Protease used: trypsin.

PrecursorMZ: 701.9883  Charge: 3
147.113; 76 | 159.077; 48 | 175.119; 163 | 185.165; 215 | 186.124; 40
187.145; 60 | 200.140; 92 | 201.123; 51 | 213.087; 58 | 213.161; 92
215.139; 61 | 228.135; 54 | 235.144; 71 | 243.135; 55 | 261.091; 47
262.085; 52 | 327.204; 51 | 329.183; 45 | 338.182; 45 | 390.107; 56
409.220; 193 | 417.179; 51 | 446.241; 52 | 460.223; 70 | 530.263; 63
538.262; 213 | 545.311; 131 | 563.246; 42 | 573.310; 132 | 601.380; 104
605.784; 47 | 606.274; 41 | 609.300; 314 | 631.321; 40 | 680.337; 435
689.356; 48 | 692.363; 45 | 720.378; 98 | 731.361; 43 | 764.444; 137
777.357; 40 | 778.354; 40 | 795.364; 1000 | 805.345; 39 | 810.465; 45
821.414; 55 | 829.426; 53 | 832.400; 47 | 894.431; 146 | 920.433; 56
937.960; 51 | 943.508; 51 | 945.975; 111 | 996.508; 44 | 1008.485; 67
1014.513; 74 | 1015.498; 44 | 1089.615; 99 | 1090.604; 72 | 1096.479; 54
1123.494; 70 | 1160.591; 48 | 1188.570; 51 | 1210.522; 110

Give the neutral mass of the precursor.
Computed: 2102.943 Da. Method: (m/z − 1.00728) × 3.

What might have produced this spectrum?
AKEMIFTC(+57.02)DNVDAAEAYR
Assignment confidence: 0.99

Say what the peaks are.
y7 = 795.364; y6 = 680.337; y5 = 609.300; y4 = 538.262; y3 = 409.220; y1 = 175.119; y8 = 894.431; b5 = 573.310; a5 = 545.311; b10 = 1210.522; b6 = 720.378; b2 = 200.140; b4 = 460.223; y10 = 1123.494; y9 = 1008.485; C(+57.02)DN internal = 390.107; b9 = 1096.479; TC(+57.02) internal = 262.085; EM internal = 261.091; y2 = 338.182; b3 = 329.183; y7-H2O = 777.357
Likely interfering peptide: VINLDKDSEPDIYNAIKR [z=3] - b2 = 213.161; b3 = 327.204; y5 = 601.380; y6 = 764.444; b9 = 1014.513